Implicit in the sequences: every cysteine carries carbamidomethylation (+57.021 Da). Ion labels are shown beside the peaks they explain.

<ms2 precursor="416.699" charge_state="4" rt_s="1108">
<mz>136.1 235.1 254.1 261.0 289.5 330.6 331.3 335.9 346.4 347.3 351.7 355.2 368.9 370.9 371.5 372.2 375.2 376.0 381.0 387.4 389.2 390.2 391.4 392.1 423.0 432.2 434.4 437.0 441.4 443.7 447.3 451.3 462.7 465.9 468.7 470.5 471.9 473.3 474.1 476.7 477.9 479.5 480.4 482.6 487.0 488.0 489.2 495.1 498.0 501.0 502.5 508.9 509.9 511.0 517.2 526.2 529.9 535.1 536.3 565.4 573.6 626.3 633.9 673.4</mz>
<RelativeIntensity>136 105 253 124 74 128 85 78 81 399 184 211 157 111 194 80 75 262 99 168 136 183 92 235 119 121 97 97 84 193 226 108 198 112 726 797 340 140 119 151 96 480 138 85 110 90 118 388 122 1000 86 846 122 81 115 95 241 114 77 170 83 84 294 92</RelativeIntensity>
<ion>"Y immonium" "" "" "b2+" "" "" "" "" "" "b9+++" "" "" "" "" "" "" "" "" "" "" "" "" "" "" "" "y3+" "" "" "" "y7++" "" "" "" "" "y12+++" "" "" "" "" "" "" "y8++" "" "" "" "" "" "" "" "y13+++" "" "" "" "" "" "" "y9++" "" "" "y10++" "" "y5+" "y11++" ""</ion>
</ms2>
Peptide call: YPHHATAIM(+15.99)GHQER (very high, 99%)
Modified residues: oxidation on M9
Monoisotopic mass: 1662.7685 Da
Observed mass: 1662.767 Da
Order not fixed by the main ion series: I8-M9, G10-H11, Q12-R14

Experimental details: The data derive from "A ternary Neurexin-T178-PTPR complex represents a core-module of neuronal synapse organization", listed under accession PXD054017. Species listed for the study: Mus musculus and Rattus norvegicus. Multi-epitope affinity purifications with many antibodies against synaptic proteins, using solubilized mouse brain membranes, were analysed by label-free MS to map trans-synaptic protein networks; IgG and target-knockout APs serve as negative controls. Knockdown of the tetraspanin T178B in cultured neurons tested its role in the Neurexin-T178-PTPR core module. The sample: material: brain membrane fraction; genotype: NRX3 knockout; treatment: affinity purification with anti-NRX3; method: Orbitrap Elite, CID top10. Peptides were generated by digestion with trypsin. Note that fragmentation was by CID. Expect fragment mass errors of up to 0.5 m/z.